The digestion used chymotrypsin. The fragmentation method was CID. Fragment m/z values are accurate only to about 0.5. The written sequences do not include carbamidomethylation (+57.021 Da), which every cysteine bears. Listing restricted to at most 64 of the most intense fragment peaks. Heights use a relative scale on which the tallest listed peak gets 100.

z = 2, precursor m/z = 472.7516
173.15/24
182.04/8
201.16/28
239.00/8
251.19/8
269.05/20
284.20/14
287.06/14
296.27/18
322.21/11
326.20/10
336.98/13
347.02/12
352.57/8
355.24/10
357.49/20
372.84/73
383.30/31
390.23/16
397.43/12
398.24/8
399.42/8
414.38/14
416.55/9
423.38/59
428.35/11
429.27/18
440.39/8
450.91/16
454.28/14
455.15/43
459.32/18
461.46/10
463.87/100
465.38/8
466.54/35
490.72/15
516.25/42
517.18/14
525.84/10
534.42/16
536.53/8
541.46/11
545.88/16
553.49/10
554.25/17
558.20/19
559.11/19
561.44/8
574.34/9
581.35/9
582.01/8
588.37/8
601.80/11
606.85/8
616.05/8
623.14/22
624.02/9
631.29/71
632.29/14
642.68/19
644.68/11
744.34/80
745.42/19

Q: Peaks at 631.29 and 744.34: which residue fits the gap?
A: They sit 113.05 apart, and that matches leucine or isoleucine (L/I) (residue mass 113.08).

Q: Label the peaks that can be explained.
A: 173.15 = a2, 201.16 = b2, 296.27 = b3-H2O, 322.21 = y2, 372.84 = y6++, 423.38 = y7++, 429.27 = b4, 459.32 = y3, 463.87 = prec-H2O++, 516.25 = y4, 517.18 = y4 iso1, 631.29 = y5, 632.29 = y5 iso1, 744.34 = y6, 745.42 = y6 iso1

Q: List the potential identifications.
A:
- VTLDGHRF: almost certain